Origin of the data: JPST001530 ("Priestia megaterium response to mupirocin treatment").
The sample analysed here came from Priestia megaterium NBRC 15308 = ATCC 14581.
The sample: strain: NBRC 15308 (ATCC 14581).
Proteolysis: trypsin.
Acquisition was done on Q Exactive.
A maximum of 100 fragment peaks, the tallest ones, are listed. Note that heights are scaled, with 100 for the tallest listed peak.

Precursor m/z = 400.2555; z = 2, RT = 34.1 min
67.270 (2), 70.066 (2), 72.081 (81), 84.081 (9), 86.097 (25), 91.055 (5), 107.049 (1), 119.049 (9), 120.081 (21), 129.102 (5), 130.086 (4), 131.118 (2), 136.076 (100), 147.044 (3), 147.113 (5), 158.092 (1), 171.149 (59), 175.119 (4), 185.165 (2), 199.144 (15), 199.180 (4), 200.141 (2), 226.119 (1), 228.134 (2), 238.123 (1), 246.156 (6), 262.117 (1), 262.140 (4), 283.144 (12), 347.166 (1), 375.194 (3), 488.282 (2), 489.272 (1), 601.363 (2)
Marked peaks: y1 = 175.119, y2 = 246.156, y3 = 375.194, y4 = 488.282, y5 = 601.363, b2 = 199.144, y1-NH3 = 158.092, a2 = 171.149, immonium V = 72.081, immonium L/I = 86.097
Suggested sequence: VVLLEAR (firm, 99%)
Mods: none
Chemical formula: C36H66N10O10
Calculated mass: 798.4963 Da
Share of listed intensity explained: 50%
Bonds covered: 5 of 6
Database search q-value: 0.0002